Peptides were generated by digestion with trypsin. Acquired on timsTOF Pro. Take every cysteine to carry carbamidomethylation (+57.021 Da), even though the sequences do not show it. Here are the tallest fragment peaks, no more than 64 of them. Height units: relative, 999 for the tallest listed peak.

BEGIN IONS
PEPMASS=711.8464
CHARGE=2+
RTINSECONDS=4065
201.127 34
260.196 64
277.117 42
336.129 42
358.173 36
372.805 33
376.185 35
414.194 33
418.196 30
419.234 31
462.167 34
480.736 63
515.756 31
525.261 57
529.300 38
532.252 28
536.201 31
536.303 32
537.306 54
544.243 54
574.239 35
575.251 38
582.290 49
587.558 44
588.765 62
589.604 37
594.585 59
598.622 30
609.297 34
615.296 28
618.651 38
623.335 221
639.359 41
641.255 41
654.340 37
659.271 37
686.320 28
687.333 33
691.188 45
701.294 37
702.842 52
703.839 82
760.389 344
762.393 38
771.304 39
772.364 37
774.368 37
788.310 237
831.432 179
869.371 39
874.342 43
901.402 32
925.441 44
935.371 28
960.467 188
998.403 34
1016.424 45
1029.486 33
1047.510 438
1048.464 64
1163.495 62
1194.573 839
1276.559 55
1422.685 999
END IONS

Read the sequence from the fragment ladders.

Neutral mass 1421.678 Da (precursor m/z 711.8464, 2+).

y ladder (C-terminus first), start = water + proton (19.018):
y2 260.196: +241.178 = maybe K + L/I; order not shown
y4 536.303: +276.107 = maybe E + F; order not shown
y5 623.335: +87.032 = S
y6 760.389: +137.054 = H
y7 831.432: +71.043 = A
y8 960.467: +129.035 = E
y9 1047.510: +87.043 = S
y10 1194.573: +147.063 = F
From the last y ion to the whole peptide (MH+): 228.11 = maybe D + L/I, or E + V, or M + P; order not shown

b series, reading in from the N-terminus, initial value a proton (1.007):
b? 376.185: +375.178 = an unread stretch
b? 1016.424: +640.239 = an unread stretch
b? 1163.495: +147.071 = F
Delta (MH+ - H2O - last b): 241.18 = maybe K + L/I; order not shown

Between the cleavages of b 1016.424 and y 536.303, by the precursor mass: 129.03 = E

These steps get as far as [gap 228.11]FSEAHSEF[gap 241.178], leaving the gaps open.

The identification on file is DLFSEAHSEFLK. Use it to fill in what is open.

- DL: calculated 228.111, observed 228.11
- LK: calculated 241.179, observed 241.178
Whole peptide: calculated 1421.683 Da, measured 1421.678.

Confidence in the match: 0.99
Peak labels:
ion	m/z
y2	260.196
internal-EF	277.117
b3-H2O	358.173
b3	376.185
y8²⁺	480.736
y4	536.303
b5-H2O	574.239
y5	623.335
y11²⁺	654.340
precursor-H2O²⁺	702.842
y6	760.389
y7	831.432
b8-H2O	869.371
y8	960.467
b9-H2O	998.403
b9	1016.424
y9-H2O	1029.486
y9	1047.510
b10	1163.495
y10	1194.573
b11	1276.559
precursor	1422.685